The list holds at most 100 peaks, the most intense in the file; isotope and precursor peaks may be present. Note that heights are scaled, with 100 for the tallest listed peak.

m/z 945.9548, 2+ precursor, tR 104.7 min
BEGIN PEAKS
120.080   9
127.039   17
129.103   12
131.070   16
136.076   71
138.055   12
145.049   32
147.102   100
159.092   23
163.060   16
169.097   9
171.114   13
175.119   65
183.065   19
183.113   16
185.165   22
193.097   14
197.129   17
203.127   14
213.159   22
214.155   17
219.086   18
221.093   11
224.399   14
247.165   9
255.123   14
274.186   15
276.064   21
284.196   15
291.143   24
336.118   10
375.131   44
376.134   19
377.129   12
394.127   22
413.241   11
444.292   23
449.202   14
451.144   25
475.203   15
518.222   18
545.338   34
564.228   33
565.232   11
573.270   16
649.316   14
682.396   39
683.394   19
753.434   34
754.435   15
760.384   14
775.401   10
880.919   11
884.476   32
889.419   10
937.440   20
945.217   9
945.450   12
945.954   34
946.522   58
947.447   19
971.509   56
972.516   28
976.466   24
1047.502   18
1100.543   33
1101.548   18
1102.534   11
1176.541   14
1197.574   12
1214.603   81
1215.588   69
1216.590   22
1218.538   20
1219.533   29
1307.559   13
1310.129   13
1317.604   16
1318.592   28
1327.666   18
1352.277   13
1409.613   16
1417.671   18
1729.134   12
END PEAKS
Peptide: LGYDDINESMAHTGIVR (high)
PTMs: none
Monoisotopic mass: 1889.8942 Da
Error: +0.5 ppm
Intensity explained: 40%
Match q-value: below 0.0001
From protein: 1,3-beta-glucan synthase (CHLRE_13g574900v5, A0A2K3CZX6)
Residues: 534-550
Species: Chlamydomonas reinhardtii
Ion assignments: 136.076 imm(Y) | 171.114 b(2) | 175.119 y(1) | 274.186 y(2) | 336.118 internal GYD | 444.292 y(4) | 449.202 b(4) | 451.144 internal GYDD | 545.338 y(5) | 564.228 b(5) | 565.232 b(5) isotope | 682.396 y(6) | 683.394 y(6) isotope | 753.434 y(7) | 754.435 y(7) isotope | 884.476 y(8) | 889.419 y(16)++ | 937.440 precursor-NH3++ | 945.954 precursor++ | 971.509 y(9) | 972.516 y(9) isotope | 1100.543 y(10) | 1101.548 y(10) isotope | 1197.574 y(11)-NH3 | 1214.603 y(11) | 1327.666 y(12)

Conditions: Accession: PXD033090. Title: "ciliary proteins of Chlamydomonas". The sample was sourced from Chlamydomonas reinhardtii. The study asks how different transition zone proteins control the protein composition of cilia in Chlamydomonas reinhardtii. Cilia were isolated from wild type and three transition zone mutants (tctn1, cep290, nphp4) and profiled by label-free proteomics. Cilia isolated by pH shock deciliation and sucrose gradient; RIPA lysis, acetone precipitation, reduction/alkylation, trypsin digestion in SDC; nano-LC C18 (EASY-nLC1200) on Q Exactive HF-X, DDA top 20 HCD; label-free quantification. Sample details: strain: 21gr (CC-1690, mt+); genotype: wild type; material: cilia. Proteins were digested with trypsin. The experiment used HCD for fragmentation.